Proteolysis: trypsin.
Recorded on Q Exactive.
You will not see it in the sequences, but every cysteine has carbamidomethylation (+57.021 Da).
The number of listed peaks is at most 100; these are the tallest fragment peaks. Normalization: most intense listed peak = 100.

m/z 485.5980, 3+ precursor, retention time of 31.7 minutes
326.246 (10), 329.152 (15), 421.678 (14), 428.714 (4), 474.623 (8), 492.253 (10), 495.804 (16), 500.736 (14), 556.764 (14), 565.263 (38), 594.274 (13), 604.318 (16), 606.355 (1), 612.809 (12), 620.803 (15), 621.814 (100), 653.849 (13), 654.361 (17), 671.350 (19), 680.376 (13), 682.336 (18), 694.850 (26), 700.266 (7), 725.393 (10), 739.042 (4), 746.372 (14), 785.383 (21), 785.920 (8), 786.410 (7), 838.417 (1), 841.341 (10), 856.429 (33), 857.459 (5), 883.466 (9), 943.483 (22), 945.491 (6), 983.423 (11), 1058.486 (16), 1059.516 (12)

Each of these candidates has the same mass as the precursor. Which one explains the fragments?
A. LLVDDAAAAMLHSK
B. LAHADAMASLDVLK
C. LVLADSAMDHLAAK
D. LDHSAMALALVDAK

C, peptide LVLADSAMDHLAAK. How many b and y ions does each candidate match? 3 for A, 1 for B, 10 for C and 1 for D.

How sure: 99%
Peak annotations: 654.361 y6, 785.383 y7 +M, 856.429 y8 +A, 428.714 y8^2, 943.483 y9 +S, 1058.486 y10 +D, 565.263 y11^2 +A, 621.814 y12^2 +L, 671.350 y13^2 +V, 326.246 b3 +LVL, 838.417 y8-H2O, 556.764 y11-NH3^2, 612.809 y12-H2O^2